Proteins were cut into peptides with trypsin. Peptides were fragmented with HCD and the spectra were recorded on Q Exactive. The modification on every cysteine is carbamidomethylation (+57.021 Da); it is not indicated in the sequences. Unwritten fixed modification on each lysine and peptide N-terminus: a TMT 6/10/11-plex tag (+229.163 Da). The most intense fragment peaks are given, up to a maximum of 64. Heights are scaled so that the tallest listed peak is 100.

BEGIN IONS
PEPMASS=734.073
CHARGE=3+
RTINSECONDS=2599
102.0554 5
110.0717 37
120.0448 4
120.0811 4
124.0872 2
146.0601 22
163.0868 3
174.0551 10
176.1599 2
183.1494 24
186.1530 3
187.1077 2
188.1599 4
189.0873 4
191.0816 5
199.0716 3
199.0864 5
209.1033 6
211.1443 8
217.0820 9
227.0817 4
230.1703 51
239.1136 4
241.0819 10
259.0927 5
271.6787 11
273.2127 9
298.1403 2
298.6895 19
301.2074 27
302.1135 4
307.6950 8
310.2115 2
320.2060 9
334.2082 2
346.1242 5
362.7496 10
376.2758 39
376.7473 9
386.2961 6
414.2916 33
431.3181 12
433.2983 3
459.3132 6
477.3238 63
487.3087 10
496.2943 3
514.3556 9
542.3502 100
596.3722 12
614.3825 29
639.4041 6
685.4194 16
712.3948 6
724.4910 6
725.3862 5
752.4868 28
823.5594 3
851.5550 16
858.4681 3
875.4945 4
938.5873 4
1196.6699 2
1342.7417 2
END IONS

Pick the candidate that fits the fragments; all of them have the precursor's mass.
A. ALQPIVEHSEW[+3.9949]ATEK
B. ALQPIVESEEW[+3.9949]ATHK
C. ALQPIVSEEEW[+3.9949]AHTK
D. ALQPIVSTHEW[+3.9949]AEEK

Best fit: C
Ion matches (b and y): 7 for A, 12 for B, 14 for C and 8 for D.

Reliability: 90%
Interpreted peaks: y1 (376.2758), y2 (477.3238), y3 (614.3825), y3++ (307.6950), y4 (685.4194), y5 (875.4945), b1 (301.2074), b2 (414.2916), b3 (542.3502), b4 (639.4041), b5 (752.4868), b6 (851.5550), b7 (938.5873), b9 (1196.6699), y2-H2O (459.3132), y3-H2O (596.3722), y3-H2O++ (298.6895), y4-H2O++ (334.2082), y5-NH3 (858.4681), a1 (273.2127), a2 (386.2961), a3 (514.3556), a5 (724.4910), a6 (823.5594), PI-CO internal (183.1494), VS internal (187.1077), SE-CO internal (189.0873), SE-H2O internal (199.0716), AH internal (209.1033), PI internal (211.1443), SE internal (217.0820), HT internal (239.1136), EE-H2O internal (241.0819), EE internal (259.0927), PIV internal (310.2115), SEE internal (346.1242), imm(E) (102.0554), imm(H) (110.0717), cleaved tag (230.1703)